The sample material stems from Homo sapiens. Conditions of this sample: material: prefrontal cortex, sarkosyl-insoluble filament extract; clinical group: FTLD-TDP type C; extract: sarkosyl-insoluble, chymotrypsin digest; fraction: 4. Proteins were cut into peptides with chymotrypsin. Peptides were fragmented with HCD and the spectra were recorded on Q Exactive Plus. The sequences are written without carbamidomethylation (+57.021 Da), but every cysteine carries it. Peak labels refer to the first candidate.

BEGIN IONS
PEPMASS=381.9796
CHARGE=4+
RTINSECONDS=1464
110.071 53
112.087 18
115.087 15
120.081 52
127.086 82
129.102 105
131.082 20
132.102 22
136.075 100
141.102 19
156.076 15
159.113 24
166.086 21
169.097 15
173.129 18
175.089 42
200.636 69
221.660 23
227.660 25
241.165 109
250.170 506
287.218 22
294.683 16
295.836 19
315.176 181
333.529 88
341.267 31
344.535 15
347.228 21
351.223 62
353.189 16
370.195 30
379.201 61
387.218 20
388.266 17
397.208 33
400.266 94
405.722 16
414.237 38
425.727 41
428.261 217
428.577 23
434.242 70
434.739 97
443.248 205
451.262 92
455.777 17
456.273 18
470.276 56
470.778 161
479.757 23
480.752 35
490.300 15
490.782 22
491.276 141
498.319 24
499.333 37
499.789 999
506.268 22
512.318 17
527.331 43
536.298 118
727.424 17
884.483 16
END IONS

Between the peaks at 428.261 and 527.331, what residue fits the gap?
The residue mass of valine (V) is 99.068, which matches the gap of 99.070.

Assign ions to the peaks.
y(1) (132.102) | y(5)(2+) (351.223) | y(7)(2+) (451.262) | y(8)(2+) (499.789) | y(8)(3+) (333.529) | b(3) (315.176) | b(4) (428.261) | b(5) (527.331) | b(9)(2+) (490.782) | y(8)-NH3(2+) (491.276) | a(2) (131.082) | a(4) (400.266) | a(5) (499.333) | internal-PA-CO (141.102) | internal-PA (169.097) | internal-VPAE (397.208) | Imm-R-NH3 (112.087)

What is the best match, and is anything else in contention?
GTRLVPAERREKL
Certainty: 0.99